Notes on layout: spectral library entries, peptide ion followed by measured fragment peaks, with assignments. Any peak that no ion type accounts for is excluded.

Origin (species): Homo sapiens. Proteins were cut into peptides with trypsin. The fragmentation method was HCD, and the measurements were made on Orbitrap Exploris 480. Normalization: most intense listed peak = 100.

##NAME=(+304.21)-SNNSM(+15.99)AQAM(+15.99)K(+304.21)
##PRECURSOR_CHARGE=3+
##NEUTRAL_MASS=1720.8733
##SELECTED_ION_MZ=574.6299
mass/charge;rel. int.;annotation
305.214;43.43;whole tag
392.246;15.58;b1
451.319;100.00;y1
506.288;41.00;b2
534.356;51.37;y2-CH4SO
598.354;28.66;y2
605.393;65.60;y3-CH4SO
620.332;59.23;b3
669.391;53.61;y3
689.353;58.88;b4-H2O
707.363;62.11;b4
733.452;18.55;y4-CH4SO
804.489;22.67;y5-CH4SO
854.398;23.06;b5
861.441;12.87;precursor++
925.434;21.94;b6
END
Probability correct: 99%

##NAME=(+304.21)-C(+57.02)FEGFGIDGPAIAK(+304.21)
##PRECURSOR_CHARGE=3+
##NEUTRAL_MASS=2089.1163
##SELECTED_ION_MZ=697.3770
mass/charge;rel. int.;annotation
120.080;41.99;imm F
141.102;13.46;int PA-CO
155.081;6.47;int GP
169.097;19.58;int PA
226.118;10.61;int GPA
270.108;6.60;int DGP
282.180;4.72;int PAI
286.139;4.43;int GID
305.214;8.56;whole tag
341.145;7.70;int DGPA
402.268;4.93;y5++
451.319;47.39;y1
465.244;15.64;b1
522.356;100.00;y2
612.312;10.80;b2
635.439;30.18;y3
706.476;12.29;y4
713.359;4.21;a3
741.354;24.87;b3
780.364;5.04;b4-H2O
798.375;40.53;b4
803.529;12.70;y5
860.550;7.00;y6
917.448;9.46;a5
945.443;26.17;b5
975.577;6.32;y7
984.453;5.68;b6-H2O
1002.465;59.81;b6
1087.554;5.11;a7
1115.549;12.66;b7
1230.576;12.03;b8
1287.597;19.40;b9
END
Probability correct: 99%

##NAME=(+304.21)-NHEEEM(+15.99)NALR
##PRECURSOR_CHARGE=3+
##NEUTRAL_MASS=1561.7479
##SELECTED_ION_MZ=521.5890
mass/charge;rel. int.;annotation
110.071;100.00;imm H
158.092;6.55;y1-NH3
175.119;31.69;y1
270.148;8.36;b2-NH3++
278.661;45.24;b2++
288.202;5.65;y2
305.214;3.51;whole tag
334.669;4.85;b3-NH3++
343.182;27.76;b3++
359.240;5.75;y3
391.262;6.59;a1
407.704;17.13;b4++
419.256;77.93;b1
456.255;3.77;y4-NH3
472.225;9.27;b5++
473.282;13.12;y4
500.257;3.78;precursor-CH4SO+++
500.591;4.51;precursor-CH4SO+++ M+1
528.320;9.08;a2
539.289;6.60;b2-NH3
556.317;41.36;b2
620.318;4.54;y5
667.350;4.17;b3-H2O
685.361;29.71;b3
749.359;5.37;y6
796.393;8.35;b4-H2O
814.403;42.80;b4
878.402;7.62;y7
925.435;6.44;b5-H2O
943.446;19.98;b5
1080.505;3.38;y9-CH4SO
END
Probability correct: 99%

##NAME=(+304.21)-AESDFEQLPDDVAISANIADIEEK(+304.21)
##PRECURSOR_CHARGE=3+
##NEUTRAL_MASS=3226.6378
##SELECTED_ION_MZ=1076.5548
mass/charge;rel. int.;annotation
120.081;38.28;imm F
213.087;7.81;int PD
305.214;19.40;whole tag
328.113;48.36;int PDD
376.251;9.91;b1
427.181;16.99;int PDDV
451.319;42.99;y1
498.218;22.08;int PDDVA
580.361;23.03;y2
707.352;34.74;b4
709.404;33.42;y3
822.489;19.30;y4
854.418;28.37;b5
937.514;21.63;y5
983.464;31.69;b6
1008.552;45.97;y6
1111.521;76.71;b7
1196.609;7.53;a8
1224.606;100.00;b8
1235.682;9.27;y8
1393.749;18.31;y10
1551.710;7.43;b11
END
Probability correct: 99%